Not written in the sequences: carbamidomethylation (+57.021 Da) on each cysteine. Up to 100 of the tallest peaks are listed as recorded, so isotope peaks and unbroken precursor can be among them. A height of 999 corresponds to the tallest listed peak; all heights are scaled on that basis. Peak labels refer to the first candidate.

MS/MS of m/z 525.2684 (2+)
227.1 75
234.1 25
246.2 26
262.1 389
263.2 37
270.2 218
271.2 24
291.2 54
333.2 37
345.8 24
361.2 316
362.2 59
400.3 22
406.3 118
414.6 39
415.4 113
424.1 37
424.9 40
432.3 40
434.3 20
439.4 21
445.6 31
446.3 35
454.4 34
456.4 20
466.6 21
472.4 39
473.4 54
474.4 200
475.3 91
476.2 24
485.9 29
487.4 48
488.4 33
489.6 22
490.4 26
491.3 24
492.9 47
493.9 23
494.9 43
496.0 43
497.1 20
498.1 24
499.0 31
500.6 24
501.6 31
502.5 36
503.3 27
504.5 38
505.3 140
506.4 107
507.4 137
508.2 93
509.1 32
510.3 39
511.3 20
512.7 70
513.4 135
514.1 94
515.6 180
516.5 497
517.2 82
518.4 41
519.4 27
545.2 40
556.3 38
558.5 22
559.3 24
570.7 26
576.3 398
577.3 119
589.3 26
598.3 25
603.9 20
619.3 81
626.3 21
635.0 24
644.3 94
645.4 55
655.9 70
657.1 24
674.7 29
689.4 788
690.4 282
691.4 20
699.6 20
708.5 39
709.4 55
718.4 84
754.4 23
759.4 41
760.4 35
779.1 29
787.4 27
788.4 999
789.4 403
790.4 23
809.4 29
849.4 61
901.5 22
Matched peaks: 291.2 y3 +GSK | 406.3 y4 +D | 505.3 y5 +V | 576.3 y6 +A | 689.4 y7 +I | 788.4 y8 +V | 262.1 b2 +TC | 361.2 b3 +V | 474.4 b4 +I | 545.2 b5 +A | 644.3 b6 +V | 759.4 b7 +D | 559.3 y6-NH3 | 626.3 b6-H2O | 333.2 a3 | 446.3 a4 | 516.5 precursor-H2O²⁺ | 362.2 b3+i | 577.3 y6+i | 690.4 y7+i | 789.4 y8+i
Proposed peptides:
* TCVIAVDGSK	confident
Modified residues: only the fixed ones
Formula: C43H76N12O16S
Matched intensity: 58%
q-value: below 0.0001
Precursor neutral mass: 1048.522 Da
Order not fixed by the main ion series: T1-C2, G8-K10

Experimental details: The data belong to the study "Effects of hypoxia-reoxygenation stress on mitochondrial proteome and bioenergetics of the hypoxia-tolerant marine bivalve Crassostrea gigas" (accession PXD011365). The sample under study is from Magallana gigas. Experimental condition: material: gill mitochondria; extract: phosphoprotein-enriched mitochondrial proteins. Digested with trypsin. The fragment scans are low resolution (about ±0.5 m/z).